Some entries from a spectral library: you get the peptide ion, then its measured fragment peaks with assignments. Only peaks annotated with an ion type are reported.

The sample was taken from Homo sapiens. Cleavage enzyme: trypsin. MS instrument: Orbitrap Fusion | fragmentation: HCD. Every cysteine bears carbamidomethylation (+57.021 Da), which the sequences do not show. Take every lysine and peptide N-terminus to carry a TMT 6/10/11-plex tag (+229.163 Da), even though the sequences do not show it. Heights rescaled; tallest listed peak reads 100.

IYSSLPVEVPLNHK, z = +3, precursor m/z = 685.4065
230.170 100 cleaved tag
376.275 60 y1
793.468 50 b5
343.254 44 b1
136.075 34 immonium Y
680.381 28 b4
837.516 26 y5
315.259 22 a1
513.336 20 y2
326.171 15 PVE internal
197.128 14 PV internal
419.260 13 y5++
169.133 13 PV-CO internal
627.374 13 y3
662.374 12 b4-H2O
257.171 11 y2++
1118.635 11 b8
183.149 8 LP-CO internal
314.193 8 y3++
775.459 8 b5-H2O
593.350 7 b3
989.597 6 b7
211.143 6 LP internal
Confidence: 0.99